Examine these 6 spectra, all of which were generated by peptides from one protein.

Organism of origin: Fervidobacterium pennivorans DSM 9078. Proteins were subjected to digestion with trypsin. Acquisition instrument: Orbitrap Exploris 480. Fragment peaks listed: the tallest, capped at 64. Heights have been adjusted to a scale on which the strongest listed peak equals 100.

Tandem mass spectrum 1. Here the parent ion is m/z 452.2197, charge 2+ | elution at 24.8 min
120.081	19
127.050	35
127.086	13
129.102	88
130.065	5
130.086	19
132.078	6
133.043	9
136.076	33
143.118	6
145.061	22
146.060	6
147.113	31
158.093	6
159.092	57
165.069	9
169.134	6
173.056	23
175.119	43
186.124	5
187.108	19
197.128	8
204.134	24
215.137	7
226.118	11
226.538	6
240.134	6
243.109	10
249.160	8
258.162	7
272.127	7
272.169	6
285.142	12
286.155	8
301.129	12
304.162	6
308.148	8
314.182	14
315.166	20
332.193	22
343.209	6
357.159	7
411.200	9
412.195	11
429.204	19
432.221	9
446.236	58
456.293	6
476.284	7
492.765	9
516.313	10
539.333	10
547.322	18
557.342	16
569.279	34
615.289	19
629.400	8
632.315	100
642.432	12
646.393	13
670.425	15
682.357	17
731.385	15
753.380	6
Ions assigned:
- y5+, 632.315
- y1-H2O+, 129.102
- y4+, 446.236
- immonium W, 159.092
- y1+, 147.113
- y2+, 204.134
- b2+, 173.056
- y3+, 332.193
- a2+, 145.061
- y3-NH3+, 315.166
- y5-NH3+, 615.289
- y2-NH3+, 187.108
- y1-NH3+, 130.086
- y6+, 731.385
- y3-H2O+, 314.182
- int(WN), 301.129
- int(NQ), 243.109
- int(VW), 286.155
- y5-NH3++, 308.148
- int(VW-CO), 258.162
- b3+, 272.127
- y2-H2O+, 186.124
Peptide call: GDVWNQGK (99%)

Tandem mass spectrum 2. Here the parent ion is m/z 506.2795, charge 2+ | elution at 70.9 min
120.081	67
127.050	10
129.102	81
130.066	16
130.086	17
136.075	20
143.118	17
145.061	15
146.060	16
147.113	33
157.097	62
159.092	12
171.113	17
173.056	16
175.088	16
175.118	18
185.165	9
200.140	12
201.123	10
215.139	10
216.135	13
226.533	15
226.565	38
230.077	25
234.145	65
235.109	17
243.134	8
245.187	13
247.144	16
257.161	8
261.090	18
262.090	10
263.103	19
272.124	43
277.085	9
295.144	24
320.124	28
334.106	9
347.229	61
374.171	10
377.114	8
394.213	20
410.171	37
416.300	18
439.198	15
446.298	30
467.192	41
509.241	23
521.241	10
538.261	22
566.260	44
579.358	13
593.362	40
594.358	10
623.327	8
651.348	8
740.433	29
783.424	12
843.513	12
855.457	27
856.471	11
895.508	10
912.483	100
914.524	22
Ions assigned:
- y8+, 912.483
- a2+, 129.102
- immonium F, 120.081
- y2+, 234.145
- b2+, 157.097
- y3+, 347.229
- b5+, 566.260
- b3+, 272.124
- int(GDFF), 467.192
- y5+, 593.362
- int(DFF), 410.171
- y1+, 147.113
- y4+, 446.298
- y6+, 740.433
- int(GDF), 320.124
- y7+, 855.457
- int(FF), 295.144
- int(DFFV), 509.241
- int(FFV), 394.213
- int(DF), 263.103
- int(DF-CO), 235.109
- y1-NH3+, 130.086
- int(FV), 247.144
- int(GD), 173.056
- int(GD-CO), 145.061
- y2-H2O+, 216.135
- int(IS), 201.123
- y4-NH3++, 215.139
Peptide call: VGDFFVISK (99%)

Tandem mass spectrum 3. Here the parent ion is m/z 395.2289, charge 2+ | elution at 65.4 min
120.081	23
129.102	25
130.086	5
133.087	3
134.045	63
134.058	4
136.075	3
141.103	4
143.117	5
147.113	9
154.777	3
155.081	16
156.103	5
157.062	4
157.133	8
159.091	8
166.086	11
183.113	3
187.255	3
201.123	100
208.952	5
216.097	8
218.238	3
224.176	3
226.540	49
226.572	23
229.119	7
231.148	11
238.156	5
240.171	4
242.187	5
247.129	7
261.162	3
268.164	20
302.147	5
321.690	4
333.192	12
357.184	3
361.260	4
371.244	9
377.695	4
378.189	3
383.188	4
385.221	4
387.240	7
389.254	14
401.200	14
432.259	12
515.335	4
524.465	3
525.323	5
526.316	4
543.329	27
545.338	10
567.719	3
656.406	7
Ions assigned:
- y1+, 134.045
- b5+, 543.329
- immonium F, 120.081
- int(PGL), 268.164
- y4+, 401.200
- b3+, 389.254
- b3-H2O+, 371.244
- y2-H2O+, 229.119
- b6+, 656.406
- y2+, 247.129
- int(FPG), 302.147
- b5-H2O+, 525.323
- b2+, 242.187
- a5+, 515.335
- y4-H2O+, 383.188
- a3+, 361.260
- b2-H2O+, 224.176
Peptide call: KLFPGLD (85%); else other (15%)

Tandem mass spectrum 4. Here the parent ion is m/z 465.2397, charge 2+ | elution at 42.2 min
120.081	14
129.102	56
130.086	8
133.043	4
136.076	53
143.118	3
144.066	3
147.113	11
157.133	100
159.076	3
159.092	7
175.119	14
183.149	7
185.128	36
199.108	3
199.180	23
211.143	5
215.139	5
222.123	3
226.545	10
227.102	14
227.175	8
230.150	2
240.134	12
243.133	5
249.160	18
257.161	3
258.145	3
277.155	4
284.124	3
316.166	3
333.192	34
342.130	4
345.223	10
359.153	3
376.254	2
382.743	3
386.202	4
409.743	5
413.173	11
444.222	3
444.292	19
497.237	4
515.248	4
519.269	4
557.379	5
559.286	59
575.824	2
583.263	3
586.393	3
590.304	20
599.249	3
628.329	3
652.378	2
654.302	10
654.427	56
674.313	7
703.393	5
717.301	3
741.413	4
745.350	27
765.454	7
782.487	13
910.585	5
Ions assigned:
- a2+, 157.133
- y4+, 559.286
- y1-H2O+, 129.102
- b2+, 185.128
- y2+, 333.192
- y6+, 745.350
- y1+, 147.113
- y1-NH3+, 130.086
- y5+, 674.313
- immonium W, 159.092
- int(DPE), 342.130
- int(ADP), 284.124
- y2-NH3+, 316.166
- y3-H2O+, 444.222
Peptide call: ALADPEWK (99%)

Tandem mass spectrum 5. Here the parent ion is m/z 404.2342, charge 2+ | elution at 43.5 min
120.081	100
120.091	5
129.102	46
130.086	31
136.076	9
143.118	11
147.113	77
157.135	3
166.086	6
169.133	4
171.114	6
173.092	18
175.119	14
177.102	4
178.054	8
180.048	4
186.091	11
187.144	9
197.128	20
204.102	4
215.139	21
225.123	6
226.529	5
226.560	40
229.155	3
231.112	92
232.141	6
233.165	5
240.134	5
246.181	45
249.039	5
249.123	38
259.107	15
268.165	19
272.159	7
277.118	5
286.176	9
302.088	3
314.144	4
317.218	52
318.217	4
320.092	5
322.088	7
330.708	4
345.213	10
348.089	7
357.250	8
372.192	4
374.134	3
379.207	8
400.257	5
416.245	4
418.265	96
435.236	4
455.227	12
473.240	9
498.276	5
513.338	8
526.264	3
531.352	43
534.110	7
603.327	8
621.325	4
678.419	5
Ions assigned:
- immonium F, 120.081
- y4+, 418.265
- y1+, 147.113
- y3+, 317.218
- y1-H2O+, 129.102
- y2+, 246.181
- y5+, 531.352
- a2+, 249.123
- y1-NH3+, 130.086
- int(LT), 215.139
- int(LT-H2O), 197.128
- int(LTA-H2O), 268.165
- int(TA), 173.092
- b2-H2O+, 259.107
- int(AV-CO), 143.118
- b4-H2O+, 473.240
- int(LT-CO), 187.144
- int(LTA), 286.176
- y5-H2O+, 513.338
- int(TAV), 272.159
- int(AV), 171.114
- y4-H2O+, 400.257
- y6+, 678.419
- b2+, 277.118
- b3-H2O+, 372.192
- y6-H2O++, 330.708
- y2-NH3+, 229.155
Peptide call: EFLTAVK (99%)

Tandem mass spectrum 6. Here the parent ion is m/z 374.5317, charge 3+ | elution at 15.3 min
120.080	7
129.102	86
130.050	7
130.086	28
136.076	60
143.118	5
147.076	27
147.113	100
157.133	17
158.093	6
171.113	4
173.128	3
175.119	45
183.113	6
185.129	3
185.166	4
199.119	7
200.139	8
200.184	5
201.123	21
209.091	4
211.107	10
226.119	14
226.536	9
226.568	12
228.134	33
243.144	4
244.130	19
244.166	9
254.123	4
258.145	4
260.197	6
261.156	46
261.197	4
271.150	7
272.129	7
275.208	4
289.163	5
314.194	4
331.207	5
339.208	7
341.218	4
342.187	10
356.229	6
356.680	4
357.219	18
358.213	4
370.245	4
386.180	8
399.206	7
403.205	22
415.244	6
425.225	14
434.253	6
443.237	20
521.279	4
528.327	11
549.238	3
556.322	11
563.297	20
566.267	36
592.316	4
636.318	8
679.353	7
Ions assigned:
- immonium Y, 136.076
- y1+, 175.119
- y4+, 566.267
- y3+, 403.205
- b4+, 443.237
- b4-H2O+, 425.225
- b5+, 556.322
- a5+, 528.327
- b3+, 342.187
- y3-NH3+, 386.180
- y5+, 679.353
- b2+, 271.150
- a4+, 415.244
- y1-NH3+, 158.093
- y2+, 289.163
- a3+, 314.194
- b2-NH3+, 254.123
- y4-NH3+, 549.238
Peptide call: RNATIYNNR (99%)

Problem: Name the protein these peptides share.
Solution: Carbohydrate ABC transporter substrate-binding protein, CUT1 family (Ferpe_0815, H9UBN8).

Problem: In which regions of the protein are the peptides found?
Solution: ALADPEWK (98-105), RNATIYNNR (112-120), EFLTAVK (156-162), GDVWNQGK (243-250), VGDFFVISK (284-292), KLFPGLD (346-352).

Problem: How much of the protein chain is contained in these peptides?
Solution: Coverage 11% (48/434 residues).